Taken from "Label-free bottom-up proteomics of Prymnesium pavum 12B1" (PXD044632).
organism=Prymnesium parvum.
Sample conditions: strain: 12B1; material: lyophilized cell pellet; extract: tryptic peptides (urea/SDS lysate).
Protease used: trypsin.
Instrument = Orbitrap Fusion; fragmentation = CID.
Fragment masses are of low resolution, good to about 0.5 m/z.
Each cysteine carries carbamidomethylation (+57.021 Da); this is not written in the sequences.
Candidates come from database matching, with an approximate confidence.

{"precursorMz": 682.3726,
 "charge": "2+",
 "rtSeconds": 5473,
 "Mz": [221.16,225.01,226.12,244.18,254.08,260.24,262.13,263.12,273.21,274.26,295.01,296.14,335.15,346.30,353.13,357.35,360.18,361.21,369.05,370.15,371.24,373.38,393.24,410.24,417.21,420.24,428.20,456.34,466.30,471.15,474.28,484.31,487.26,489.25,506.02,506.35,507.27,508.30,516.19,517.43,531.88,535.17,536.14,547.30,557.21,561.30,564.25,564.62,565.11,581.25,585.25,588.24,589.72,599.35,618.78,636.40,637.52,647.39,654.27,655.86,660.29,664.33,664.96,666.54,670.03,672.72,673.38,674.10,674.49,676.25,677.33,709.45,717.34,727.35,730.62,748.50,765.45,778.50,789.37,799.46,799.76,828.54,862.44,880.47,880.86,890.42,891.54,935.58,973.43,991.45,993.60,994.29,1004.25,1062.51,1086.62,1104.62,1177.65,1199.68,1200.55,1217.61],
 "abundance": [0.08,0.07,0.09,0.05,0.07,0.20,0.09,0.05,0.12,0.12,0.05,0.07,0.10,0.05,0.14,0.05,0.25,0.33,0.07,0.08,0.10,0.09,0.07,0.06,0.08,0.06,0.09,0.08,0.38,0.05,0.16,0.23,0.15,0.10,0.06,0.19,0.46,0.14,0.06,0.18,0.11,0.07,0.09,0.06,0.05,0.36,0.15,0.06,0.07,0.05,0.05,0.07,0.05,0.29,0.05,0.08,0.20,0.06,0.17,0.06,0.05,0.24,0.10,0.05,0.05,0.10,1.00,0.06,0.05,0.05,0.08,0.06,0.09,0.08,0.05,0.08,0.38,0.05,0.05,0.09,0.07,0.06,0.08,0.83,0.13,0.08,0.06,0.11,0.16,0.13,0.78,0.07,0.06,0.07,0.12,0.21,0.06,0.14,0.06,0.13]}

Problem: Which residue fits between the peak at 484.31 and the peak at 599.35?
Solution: The step is 115.04; aspartate (D) has residue mass 115.03 and matches it.

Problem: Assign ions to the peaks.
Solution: 260.24 is y2 +LK, 373.38 is y3 +I, 474.28 is y4 +T, 637.52 is y5 +Y, 765.45 is y6 +Q, 880.47 is y7 +D, 993.60 is y8 +L, 561.30 is y9^2 +K, 371.24 is b3 +[Formyl]-VDK, 484.31 is b4 +L, 599.35 is b5 +D, 727.35 is b6 +Q, 890.42 is b7 +Y, 991.45 is b8 +T, 1104.62 is b9 +I, 1217.61 is b10 +L, 748.50 is y6-NH3, 353.13 is b3-H2O, 466.30 is b4-H2O, 581.25 is b5-H2O, 709.45 is b6-H2O, 973.43 is b8-H2O, 1086.62 is b9-H2O, 1199.68 is b10-H2O, 862.44 is a7 or y7-H2O, 673.38 is precursor-H2O^2, 891.54 is b7+i

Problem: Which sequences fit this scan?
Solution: [Formyl]-VDKLDQYTILK
Confidence in the match: probable
Competing matches: none found